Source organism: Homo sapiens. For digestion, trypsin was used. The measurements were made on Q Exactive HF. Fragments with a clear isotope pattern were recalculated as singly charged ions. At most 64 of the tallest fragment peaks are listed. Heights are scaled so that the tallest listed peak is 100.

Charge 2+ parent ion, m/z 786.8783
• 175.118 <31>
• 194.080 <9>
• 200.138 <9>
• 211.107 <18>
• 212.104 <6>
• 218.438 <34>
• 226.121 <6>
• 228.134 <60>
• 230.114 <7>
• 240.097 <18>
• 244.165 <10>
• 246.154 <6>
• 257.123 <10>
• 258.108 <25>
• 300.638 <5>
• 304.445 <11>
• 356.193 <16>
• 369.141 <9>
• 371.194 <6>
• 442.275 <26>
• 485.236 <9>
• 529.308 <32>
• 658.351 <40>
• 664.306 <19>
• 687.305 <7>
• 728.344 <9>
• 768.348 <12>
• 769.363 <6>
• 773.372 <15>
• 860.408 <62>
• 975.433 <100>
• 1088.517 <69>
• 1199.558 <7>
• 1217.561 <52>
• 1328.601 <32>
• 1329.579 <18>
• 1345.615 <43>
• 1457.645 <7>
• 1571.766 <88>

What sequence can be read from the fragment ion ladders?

The precursor appears at m/z 786.8783 with charge 2+; its neutral mass is 1571.742 Da.

y ions read from the C-terminal end; the starting point is water plus a proton (19.018):
y1 175.118: +156.100 = R
y2 246.154: +71.036 = A
y4 442.275: +196.121 = a gap (could be P + V, in either order)
y5 529.308: +87.033 = S
y6 658.351: +129.043 = E
y7 773.372: +115.021 = D
y8 860.408: +87.036 = S
y9 975.433: +115.025 = D
y10 1088.517: +113.084 = L/I
y11 1217.561: +129.044 = E
y12 1345.615: +128.054 = Q
Delta mass, final y ion to intact peptide (MH+): 227.13 = a gap (could be A + R, or L/I + N, or Q + V, in either order)

b series, reading in from the N-terminus, initial value a proton (1.007):
b2 228.134: +227.127 = a gap (could be A + R, or L/I + N, or Q + V, in either order)
b3 356.193: +128.059 = Q
b4 485.236: +129.043 = E

Reading, N- to C-terminus: [227.127 Da]QELDSDES[196.121 Da]AR (unresolved stretches are given as masses). Mass does not tell L from I, so L stands for either.

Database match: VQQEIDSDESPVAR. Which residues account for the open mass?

VQ weighs 227.127, for the gap of 227.127.
PV weighs 196.121, for the gap of 196.121.
Its calculated mass is 1571.743 Da, and the precursor gives 1571.742.

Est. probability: 99%
Fragment matches:
175.12  y1
246.15  y2
442.28  y4
529.31  y5
658.35  y6
773.37  y7
860.41  y8
975.43  y9
1088.52  y10
1217.56  y11
1345.62  y12
228.13  b2
356.19  b3
485.24  b4
1199.56  y11-H2O
1328.60  y12-NH3
664.31  y12-H2O²⁺
728.34  y13-H2O²⁺
211.11  b2-NH3
200.14  a2
230.11  QE-CO internal
240.10  QE-H2O internal
257.12  QQ internal
258.11  QE internal
371.19  QEI internal